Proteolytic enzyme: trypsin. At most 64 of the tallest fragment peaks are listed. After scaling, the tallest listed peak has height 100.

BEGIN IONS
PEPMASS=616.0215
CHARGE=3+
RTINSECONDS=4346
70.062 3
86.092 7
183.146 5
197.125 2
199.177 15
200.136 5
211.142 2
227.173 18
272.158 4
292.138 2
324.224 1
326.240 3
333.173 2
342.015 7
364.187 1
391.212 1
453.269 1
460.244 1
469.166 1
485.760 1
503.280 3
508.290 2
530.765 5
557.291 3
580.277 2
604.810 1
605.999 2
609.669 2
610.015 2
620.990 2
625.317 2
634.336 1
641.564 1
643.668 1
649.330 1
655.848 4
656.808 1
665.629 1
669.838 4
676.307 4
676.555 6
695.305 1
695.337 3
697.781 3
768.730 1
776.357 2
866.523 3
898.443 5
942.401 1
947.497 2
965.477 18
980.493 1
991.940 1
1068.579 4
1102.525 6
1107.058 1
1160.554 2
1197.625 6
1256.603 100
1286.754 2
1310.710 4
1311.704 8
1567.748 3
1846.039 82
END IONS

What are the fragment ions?
333.173: y3 +GEK
503.280: y5 +GL
866.523: y8 +HIL
1068.579: y10 +SD
1197.625: y11 +E
1310.710: y12 +L
655.848: y12++
227.173: b2 +II
326.240: b3 +V
199.177: a2
610.015: parent-H2O+++

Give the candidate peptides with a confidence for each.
{"IIVPILESDHILGLGEK": "good"}

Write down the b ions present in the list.
b2 and b3.